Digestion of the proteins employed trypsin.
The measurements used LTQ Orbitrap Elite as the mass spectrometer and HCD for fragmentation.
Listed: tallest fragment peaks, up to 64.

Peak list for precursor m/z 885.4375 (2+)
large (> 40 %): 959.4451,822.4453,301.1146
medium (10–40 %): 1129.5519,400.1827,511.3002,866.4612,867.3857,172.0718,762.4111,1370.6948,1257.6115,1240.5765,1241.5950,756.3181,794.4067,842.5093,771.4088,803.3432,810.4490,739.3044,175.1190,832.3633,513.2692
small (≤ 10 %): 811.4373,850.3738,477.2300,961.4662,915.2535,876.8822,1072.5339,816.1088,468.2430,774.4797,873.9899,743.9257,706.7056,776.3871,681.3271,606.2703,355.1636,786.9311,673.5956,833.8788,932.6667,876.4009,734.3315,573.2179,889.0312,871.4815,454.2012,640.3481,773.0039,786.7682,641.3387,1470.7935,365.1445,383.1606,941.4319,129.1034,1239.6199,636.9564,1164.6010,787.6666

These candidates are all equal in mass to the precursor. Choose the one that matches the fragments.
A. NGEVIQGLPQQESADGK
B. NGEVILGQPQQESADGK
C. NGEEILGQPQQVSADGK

A. Matches among the b and y ions: 14 for A, 12 for B and 3 for C.

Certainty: 0.99
Peak assignments: {"y1-H2O": 129.1034, "b2": 172.0718, "b3": 301.1146, "b4-NH3": 383.1606, "b4": 400.1827, "y5": 477.2300, "b5": 513.2692, "y6": 606.2703, "b7-NH3": 681.3271, "y7": 734.3315, "b8-NH3": 794.4067, "b8": 811.4373, "y9-H2O": 941.4319, "y9": 959.4451, "y10": 1072.5339, "y11": 1129.5519, "b11": 1164.6010, "y12-NH3": 1240.5765, "y12": 1257.6115, "y13": 1370.6948}